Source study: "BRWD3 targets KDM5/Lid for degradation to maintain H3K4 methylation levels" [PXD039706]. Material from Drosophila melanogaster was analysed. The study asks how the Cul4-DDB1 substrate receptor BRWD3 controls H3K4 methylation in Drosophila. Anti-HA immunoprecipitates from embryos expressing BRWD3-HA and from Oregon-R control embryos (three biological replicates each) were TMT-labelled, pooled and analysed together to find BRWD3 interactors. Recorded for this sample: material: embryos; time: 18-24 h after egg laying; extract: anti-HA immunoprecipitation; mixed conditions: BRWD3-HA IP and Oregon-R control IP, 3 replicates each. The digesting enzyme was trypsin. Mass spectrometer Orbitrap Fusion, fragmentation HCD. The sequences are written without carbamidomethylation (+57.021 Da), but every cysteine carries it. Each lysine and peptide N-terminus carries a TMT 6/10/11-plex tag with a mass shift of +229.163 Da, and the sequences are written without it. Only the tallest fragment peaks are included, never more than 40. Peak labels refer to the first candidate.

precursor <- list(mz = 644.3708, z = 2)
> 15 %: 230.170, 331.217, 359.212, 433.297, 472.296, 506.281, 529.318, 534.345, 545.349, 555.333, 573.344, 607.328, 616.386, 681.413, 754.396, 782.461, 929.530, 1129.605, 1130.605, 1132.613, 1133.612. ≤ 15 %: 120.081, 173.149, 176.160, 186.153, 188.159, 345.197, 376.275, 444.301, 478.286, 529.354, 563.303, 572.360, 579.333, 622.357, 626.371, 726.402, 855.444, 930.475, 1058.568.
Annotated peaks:
ion	m/z
y1	376.28
y2	433.30
y3	534.35
y4	681.41
y5	782.46
y6	929.53
b1	359.21
b2	506.28
b3	607.33
b4	754.40
b5	855.44
a1	331.22
a2	478.29
a3	579.33
a4	726.40
F immonium	120.08
tag ion	230.17
Interpretation: EFTFTGK
Probability: 0.99
Formula: C55[13C]8H96N10[15N]2O16 | Monoisotopic mass: 1286.7276 Da | Precursor error: -0.5 ppm | Intensity explained: 50% | Backbone bonds with an ion: 6 of 6 | Precursor neutral mass: 1286.727 Da